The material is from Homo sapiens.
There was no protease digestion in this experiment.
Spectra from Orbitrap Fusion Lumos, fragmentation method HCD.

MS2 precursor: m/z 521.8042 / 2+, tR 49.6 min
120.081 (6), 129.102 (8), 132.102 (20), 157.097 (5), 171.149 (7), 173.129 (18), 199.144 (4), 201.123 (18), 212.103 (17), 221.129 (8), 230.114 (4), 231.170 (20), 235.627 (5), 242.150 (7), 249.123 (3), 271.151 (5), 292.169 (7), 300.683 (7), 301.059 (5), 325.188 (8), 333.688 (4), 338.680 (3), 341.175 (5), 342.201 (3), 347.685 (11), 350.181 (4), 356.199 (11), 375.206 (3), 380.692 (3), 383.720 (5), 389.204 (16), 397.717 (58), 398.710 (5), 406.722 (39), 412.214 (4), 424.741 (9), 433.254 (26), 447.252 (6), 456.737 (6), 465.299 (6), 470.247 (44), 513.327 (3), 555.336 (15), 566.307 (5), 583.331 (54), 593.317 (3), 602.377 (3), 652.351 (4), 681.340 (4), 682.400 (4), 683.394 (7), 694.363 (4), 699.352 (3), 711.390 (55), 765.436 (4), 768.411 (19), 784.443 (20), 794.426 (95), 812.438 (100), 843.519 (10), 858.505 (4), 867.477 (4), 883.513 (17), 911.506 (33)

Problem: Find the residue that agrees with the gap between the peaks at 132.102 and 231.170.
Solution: A gap of 99.068 fits valine (V), residue mass 99.068.

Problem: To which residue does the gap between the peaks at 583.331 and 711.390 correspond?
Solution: The two peaks differ by 128.059; this matches glutamine (Q), residue mass 128.059.

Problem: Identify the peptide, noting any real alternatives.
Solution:
- NRAQIQTVI	99%

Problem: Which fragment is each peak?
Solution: 132.102 is y1 | 173.129 is int(TV-CO) | 201.123 is int(TV) | 212.103 is int(QT-H2O) | 230.114 is int(QT) | 231.170 is y2 | 235.627 is b4²⁺ | 242.150 is int(QI) | 271.151 is b2 | 292.169 is b5²⁺ | 347.685 is b6-NH3²⁺ | 356.199 is b6²⁺ | 397.717 is b7-H2O²⁺ | 406.722 is b7²⁺ | 447.252 is b8-H2O²⁺ | 470.247 is b4 | 555.336 is a5 | 566.307 is b5-NH3 | 583.331 is b5 | 683.394 is a6 | 694.363 is b6-NH3 | 711.390 is b6 | 784.443 is a7 | 794.426 is b7-H2O | 812.438 is b7 | 883.513 is a8 | 911.506 is b8

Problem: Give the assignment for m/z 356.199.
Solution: For m/z 356.199, the assignment is b6²⁺: the first 6 residues (NRAQIQ), charge 2+.